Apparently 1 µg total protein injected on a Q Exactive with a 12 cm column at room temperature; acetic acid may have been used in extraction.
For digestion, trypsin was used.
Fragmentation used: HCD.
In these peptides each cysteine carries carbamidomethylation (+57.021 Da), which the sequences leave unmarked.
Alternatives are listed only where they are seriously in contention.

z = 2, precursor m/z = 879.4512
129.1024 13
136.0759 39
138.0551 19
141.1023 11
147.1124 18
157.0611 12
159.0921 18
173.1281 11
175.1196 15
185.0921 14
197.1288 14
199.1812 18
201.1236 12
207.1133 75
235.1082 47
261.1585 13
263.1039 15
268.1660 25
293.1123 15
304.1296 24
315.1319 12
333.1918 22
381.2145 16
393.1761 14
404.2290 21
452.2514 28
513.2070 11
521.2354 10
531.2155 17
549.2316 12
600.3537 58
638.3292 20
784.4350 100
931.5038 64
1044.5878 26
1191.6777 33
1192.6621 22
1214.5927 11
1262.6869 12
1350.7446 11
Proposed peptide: SFSSSAFLFPSPVAWK
Posterior probability: 0.99
Modifications: none
Elemental formula: C86H120N18O22
Theoretical neutral mass: 1756.8825 Da
Mass error: +3.1 ppm
Cleavages seen: 9 of 15
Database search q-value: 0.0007
Neutral mass: 1756.888 Da
Stretches of unproven order: S1-F2, A6-F7, P10-S11, P12-V13
Peak assignments: {"y1-H2O": 129.1024, "y1": 147.1124, "immonium W": 159.0921, "int PS": 185.0921, "int PV": 197.1288, "a2": 207.1133, "b2": 235.1082, "int FL": 261.1585, "int PVA": 268.1660, "b3-H2O": 304.1296, "y2": 333.1918, "int PSPV": 381.2145, "int SSAF": 393.1761, "y3": 404.2290, "int PSPVA": 452.2514, "b6-H2O": 549.2316, "y5": 600.3537, "int PSPVAW": 638.3292, "y7": 784.4350, "y8": 931.5038, "y9": 1044.5878, "y11": 1262.6869}